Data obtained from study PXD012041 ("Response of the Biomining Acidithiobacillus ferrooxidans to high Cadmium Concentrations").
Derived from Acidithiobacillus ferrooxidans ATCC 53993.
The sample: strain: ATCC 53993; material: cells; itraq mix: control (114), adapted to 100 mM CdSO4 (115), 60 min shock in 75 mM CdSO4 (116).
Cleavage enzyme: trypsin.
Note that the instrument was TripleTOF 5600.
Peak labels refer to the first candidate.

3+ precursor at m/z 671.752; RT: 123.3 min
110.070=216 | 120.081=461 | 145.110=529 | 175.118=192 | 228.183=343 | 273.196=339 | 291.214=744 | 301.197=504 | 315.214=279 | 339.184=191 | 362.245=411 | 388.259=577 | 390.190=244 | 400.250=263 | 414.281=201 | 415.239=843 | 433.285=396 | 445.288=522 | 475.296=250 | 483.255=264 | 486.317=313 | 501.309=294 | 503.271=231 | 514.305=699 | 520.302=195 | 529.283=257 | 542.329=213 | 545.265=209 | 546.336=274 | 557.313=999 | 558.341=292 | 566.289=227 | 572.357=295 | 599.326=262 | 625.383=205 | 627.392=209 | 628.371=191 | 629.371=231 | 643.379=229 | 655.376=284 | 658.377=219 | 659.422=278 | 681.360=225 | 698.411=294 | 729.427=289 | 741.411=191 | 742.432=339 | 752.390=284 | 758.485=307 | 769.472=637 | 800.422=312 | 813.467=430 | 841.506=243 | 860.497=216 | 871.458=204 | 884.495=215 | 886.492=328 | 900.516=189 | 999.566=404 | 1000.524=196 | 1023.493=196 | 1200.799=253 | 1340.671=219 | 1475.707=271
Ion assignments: 145.110 is whole tag, 291.214 is y1, 301.197 is b2, 415.239 is b3, 445.288 is y3, 486.317 is a4, 514.305 is b4, 627.392 is b5, 659.422 is y5, 758.485 is y6, 813.467 is b7, 884.495 is b8, 1200.799 is y9
Proposed sequence: (itraq4)-GVNVLADAVK(itraq4)VTLGPK(itraq4)
Confidence in the match: 98%
Calculated monoisotopic mass: 2012.2359 Da; Cleavages seen: 10 of 15; Protein match: Chaperonin GroEL (groEL, B5EN19); Location: 19-34; Precursor neutral mass: 2012.234 Da